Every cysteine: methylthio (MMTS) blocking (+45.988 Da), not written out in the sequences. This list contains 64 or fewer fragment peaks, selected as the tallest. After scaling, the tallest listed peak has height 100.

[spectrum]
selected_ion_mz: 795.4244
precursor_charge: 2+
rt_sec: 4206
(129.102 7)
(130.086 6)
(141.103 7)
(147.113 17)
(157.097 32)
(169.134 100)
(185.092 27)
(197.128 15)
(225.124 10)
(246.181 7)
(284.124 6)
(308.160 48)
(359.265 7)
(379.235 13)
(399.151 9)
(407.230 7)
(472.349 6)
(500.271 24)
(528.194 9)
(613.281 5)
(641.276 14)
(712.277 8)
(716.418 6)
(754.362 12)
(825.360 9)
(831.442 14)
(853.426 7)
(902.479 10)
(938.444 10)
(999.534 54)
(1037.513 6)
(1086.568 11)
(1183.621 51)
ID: (-17.03)-QVPVPSPADDEILVK
How sure: secure, 99%
Mods: cyclisation to pyroglutamate on the N-terminus
Monoisotopic mass: 1588.8348 Da
Share of listed intensity explained: 87%
Bonds covered: 11 of 14
Protein match: Alcohol dehydrogenase 1 (adh-1, Q17334)
Location: 25-39
Precursor neutral mass: 1588.834 Da
What each peak is: {"129.102": "y1-H2O", "130.086": "y1-NH3", "147.113": "y1", "157.097": "int PS-CO", "169.134": "int VP-CO", "185.092": "int PS", "197.128": "int VP", "246.181": "y2", "284.124": "int PAD", "308.160": "b3", "359.265": "y3", "379.235": "a4", "399.151": "int PADD", "407.230": "b4", "472.349": "y4", "500.271": "y9 2+", "528.194": "int PADDE", "641.276": "int PADDEI", "716.418": "y6", "831.442": "y7", "902.479": "y8", "999.534": "y9", "1086.568": "y10", "1183.621": "y11"}

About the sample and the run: The study's record names Caenorhabditis elegans and Homo sapiens. Sample conditions: material: whole worms; extract: anti-HA immunoprecipitate; method: Q Exactive HF, HCD. The digest was prepared with trypsin. Ion dissociation was performed by HCD.